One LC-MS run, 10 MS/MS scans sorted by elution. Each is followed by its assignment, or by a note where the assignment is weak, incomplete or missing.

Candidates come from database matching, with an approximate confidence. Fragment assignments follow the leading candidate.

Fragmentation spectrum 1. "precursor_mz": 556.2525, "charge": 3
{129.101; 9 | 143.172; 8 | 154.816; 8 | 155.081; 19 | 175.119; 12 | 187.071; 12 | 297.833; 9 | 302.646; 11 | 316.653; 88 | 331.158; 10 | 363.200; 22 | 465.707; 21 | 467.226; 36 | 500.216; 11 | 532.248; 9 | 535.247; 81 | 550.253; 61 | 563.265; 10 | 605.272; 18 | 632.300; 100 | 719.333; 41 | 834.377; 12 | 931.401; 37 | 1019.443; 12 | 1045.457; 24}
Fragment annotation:
- 175.12: y1
- 363.20: y3
- 535.25: y5
- 632.30: y6
- 316.65: y6^2
- 719.33: y7
- 1045.46: y11
- 467.23: b5-H2O
- 605.27: b6-NH3
- 302.65: b6-H2O^2
- 331.16: b7-H2O^2
- 465.71: b10-H2O^2
- 550.25: p-H2O^3
- 155.08: int GP
- 187.07: int GE
Proposed peptide: QAGEVHGPGDSPGDTSR
Match confidence: good, 90%
Formula: C66H103N23O28
Calculated mass: 1665.7343 Da
Share of listed intensity explained: 82%
Bonds covered: 6 of 16
Organism: Toxoplasma gondii
Observed mass: 1665.736 Da

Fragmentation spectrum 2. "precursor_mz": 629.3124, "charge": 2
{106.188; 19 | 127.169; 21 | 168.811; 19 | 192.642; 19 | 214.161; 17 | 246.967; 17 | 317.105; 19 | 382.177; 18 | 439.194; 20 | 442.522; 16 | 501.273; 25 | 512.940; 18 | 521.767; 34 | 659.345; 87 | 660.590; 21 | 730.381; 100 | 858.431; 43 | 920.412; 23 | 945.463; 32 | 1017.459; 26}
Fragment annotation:
- 501.27: y5
- 659.35: y7
- 730.38: y8
- 858.43: y10
- 945.46: y11
- 521.77: y12^2
- 382.18: b5-H2O
- 439.19: b6-H2O
Proposed peptide: ASGPSGAASAASPAR
Match confidence: good, 90%
Formula: C50H84N18O20
Calculated mass: 1256.6109 Da
Share of listed intensity explained: 61%
Bonds covered: 6 of 14
Organism: Toxoplasma gondii
Observed mass: 1256.610 Da

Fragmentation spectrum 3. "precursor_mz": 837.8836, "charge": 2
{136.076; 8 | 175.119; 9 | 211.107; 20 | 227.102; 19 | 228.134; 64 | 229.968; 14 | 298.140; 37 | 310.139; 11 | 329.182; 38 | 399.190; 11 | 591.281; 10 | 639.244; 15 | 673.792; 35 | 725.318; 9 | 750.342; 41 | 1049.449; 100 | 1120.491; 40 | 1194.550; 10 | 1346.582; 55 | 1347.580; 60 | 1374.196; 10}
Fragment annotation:
- 175.12: y1
- 750.34: y7
- 1049.45: y10
- 1120.49: y11
- 1346.58: y13
- 673.79: y13^2
- 228.13: b2
- 329.18: b3
- 211.11: b2-NH3
- 227.10: int PE
- 298.14: int PEA
- 399.19: int TPEA
- 1347.58: y13 iso1
Proposed peptide: VQTPEAPSDGQSESSR
Match confidence: good, 90%
Formula: C66H107N21O30
Calculated mass: 1673.7493 Da
Share of listed intensity explained: 86%
Bonds covered: 6 of 15
Organism: Toxoplasma gondii
Observed mass: 1673.753 Da

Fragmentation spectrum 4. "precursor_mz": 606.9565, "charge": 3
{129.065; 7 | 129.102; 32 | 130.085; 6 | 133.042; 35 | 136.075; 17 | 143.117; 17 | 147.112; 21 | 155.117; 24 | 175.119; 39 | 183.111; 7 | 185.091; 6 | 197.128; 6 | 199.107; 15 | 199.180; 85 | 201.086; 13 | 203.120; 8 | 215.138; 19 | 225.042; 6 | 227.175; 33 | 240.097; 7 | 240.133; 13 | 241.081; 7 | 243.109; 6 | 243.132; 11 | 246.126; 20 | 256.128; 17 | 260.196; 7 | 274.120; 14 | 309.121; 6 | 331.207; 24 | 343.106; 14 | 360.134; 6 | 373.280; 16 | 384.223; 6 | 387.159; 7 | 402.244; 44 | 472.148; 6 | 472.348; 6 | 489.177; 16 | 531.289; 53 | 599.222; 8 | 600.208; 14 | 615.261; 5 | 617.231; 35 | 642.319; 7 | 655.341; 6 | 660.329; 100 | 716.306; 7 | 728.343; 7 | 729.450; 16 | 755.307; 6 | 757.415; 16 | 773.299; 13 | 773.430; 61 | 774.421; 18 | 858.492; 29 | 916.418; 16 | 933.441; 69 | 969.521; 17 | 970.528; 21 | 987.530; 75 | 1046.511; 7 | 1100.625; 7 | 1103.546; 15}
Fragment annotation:
- 175.12: y1
- 331.21: y3
- 402.24: y4
- 531.29: y5
- 660.33: y6
- 773.43: y7
- 933.44: y8
- 1046.51: y9
- 1103.55: y10
- 360.13: b3
- 489.18: b4
- 617.23: b5
- 716.31: b6
- 642.32: y6-H2O
- 916.42: y8-NH3
- 343.11: b3-NH3
- 472.15: b4-NH3
- 599.22: b5-H2O
- 600.21: b5-NH3
- 755.31: b7-H2O
- 129.07: int AG
- 201.09: int AE
- 215.14: int LE-CO
- 243.13: int LE
- 246.13: int LC(cam)-CO
- 274.12: int LC(cam)
- 133.04: C(cam) immonium
Proposed peptide: QC(cam)AEQVGLC(cam)LEEAGVR
Match confidence: firm, 99%
Formula: C73H123N23O27S2
Calculated mass: 1817.8400 Da
Share of listed intensity explained: 52%
Bonds covered: 12 of 15
Organism: Toxoplasma gondii
Observed mass: 1817.848 Da

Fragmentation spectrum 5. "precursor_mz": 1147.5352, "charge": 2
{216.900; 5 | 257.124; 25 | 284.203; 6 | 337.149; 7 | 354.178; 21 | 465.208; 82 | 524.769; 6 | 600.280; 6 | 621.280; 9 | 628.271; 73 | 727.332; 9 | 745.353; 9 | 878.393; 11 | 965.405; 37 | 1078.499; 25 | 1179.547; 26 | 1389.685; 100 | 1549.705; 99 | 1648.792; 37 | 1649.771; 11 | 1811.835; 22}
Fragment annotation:
- 621.28: y5
- 878.39: y8
- 965.41: y9
- 1078.50: y10
- 1179.55: y11
- 1389.69: y13
- 1549.71: y14
- 1648.79: y15
- 1811.84: y16
- 745.35: b7
- 337.15: b4-H2O
- 465.21: b5-H2O
- 628.27: b6-H2O
- 727.33: b7-H2O
- 257.12: int AGQ
- 354.18: int PAGQ
Proposed peptide: EPAGQYVC(cam)PLTLSGEASETER
Match confidence: good, 90%
Formula: C96H152N26O37S
Calculated mass: 2293.0532 Da
Share of listed intensity explained: 95%
Bonds covered: 9 of 20
Organism: Toxoplasma gondii
Observed mass: 2293.056 Da

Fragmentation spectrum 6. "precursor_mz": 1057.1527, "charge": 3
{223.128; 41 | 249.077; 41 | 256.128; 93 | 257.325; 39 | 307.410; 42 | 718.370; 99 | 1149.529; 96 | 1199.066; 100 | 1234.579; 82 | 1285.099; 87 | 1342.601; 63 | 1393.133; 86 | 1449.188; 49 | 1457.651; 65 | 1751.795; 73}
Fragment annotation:
- 718.37: y5
- 1751.80: y14
- 1149.53: y19^2
- 1199.07: y20^2
- 1234.58: y21^2
- 1285.10: y22^2
- 1342.60: y23^2
- 1393.13: y24^2
- 1457.65: y25^2
- 256.13: b3
Proposed peptide: SPAETDTAVC(cam)SSVIC(cam)GSETKLEEWPYPR
Match confidence: good, 90%
Formula: C135H209N35O49S2
Calculated mass: 3168.4380 Da
Share of listed intensity explained: 80%
Bonds covered: 9 of 27
Organism: Toxoplasma gondii
Observed mass: 3168.436 Da

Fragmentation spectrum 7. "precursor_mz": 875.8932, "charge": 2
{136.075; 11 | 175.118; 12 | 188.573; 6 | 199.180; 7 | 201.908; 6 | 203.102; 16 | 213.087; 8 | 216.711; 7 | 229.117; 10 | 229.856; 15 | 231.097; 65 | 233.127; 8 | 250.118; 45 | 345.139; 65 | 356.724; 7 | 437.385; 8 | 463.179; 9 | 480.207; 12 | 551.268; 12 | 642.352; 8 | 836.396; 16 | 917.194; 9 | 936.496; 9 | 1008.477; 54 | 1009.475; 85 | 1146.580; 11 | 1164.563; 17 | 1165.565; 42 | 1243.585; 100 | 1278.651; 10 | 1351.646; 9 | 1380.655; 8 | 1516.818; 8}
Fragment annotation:
- 551.27: y4
- 836.40: y7
- 1243.59: y10
- 231.10: b2
- 345.14: b3
- 213.09: b2-H2O
- 203.10: a2
- 229.12: int LD
- 136.08: Y immonium
Proposed peptide: TENYPYFGLDC(cam)MLK
Match confidence: good, 90%
Formula: C79H115N17O24S2
Calculated mass: 1749.7742 Da
Share of listed intensity explained: 42%
Bonds covered: 5 of 13
Organism: Toxoplasma gondii
Observed mass: 1749.772 Da

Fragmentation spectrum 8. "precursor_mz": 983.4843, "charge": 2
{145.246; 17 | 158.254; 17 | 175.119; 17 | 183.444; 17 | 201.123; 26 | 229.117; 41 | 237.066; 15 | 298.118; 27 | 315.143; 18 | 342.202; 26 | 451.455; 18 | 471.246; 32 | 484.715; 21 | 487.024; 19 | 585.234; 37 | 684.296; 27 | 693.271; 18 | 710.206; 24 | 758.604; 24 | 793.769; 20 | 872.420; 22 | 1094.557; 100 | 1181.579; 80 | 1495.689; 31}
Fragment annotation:
- 585.23: y4
- 684.30: y5
- 1094.56: y9
- 1181.58: y10
- 229.12: b2
- 342.20: b3
- 471.25: b4
- 872.42: b7
- 201.12: a2
- 315.14: int WQ
Proposed peptide: DIIEWQSPSILVC(cam)DYK
Match confidence: good, 90%
Formula: C89H136N20O28S
Calculated mass: 1964.9554 Da
Share of listed intensity explained: 59%
Bonds covered: 7 of 15
Organism: Toxoplasma gondii
Observed mass: 1964.954 Da

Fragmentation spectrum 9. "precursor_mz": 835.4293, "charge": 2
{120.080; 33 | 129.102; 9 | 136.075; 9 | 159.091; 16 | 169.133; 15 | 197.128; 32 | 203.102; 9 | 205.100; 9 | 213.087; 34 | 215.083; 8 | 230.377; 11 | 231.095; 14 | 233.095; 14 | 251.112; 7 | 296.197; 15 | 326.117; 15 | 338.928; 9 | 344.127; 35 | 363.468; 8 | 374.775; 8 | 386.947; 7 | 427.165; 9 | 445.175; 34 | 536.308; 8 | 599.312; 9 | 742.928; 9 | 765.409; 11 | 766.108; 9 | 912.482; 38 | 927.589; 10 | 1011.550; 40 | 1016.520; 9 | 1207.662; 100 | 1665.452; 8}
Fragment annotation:
- 536.31: y4
- 765.41: y6
- 912.48: y7
- 1011.55: y8
- 1207.66: y10
- 231.10: b2
- 129.10: y1-H2O
- 213.09: b2-H2O
- 344.13: b3-H2O
- 445.18: b4-H2O
- 203.10: a2
- 169.13: int PV-CO
- 197.13: int PV
- 205.10: int TM-CO
- 215.08: int TM-H2O
- 233.10: int TM
- 296.20: int PVV
- 120.08: F immonium
Proposed peptide: ETMTPVVFTQFLEK
Match confidence: good, 90%
Formula: C77H120N16O23S
Calculated mass: 1668.8433 Da
Share of listed intensity explained: 75%
Bonds covered: 6 of 13
Organism: Toxoplasma gondii
Observed mass: 1668.844 Da

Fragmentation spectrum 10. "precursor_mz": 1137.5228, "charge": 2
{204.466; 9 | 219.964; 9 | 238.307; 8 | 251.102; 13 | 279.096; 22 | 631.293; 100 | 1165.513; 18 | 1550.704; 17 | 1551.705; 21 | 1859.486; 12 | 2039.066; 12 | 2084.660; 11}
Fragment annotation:
- 631.29: y5
- 1165.51: y9
- 1550.70: y13
- 279.10: b2
- 251.10: a2
- 1551.71: y13 iso1
Proposed peptide: DYLANFAQSVFNC(cam)LPEEEK
Match confidence: tentative, 60%
Observed mass: 2273.031 Da

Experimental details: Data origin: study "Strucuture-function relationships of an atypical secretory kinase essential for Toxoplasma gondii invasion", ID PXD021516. In terms of species, the sample is from Toxoplasma gondii GT1. The peptides result from digestion with trypsin. Acquisition instrument: Q Exactive Plus.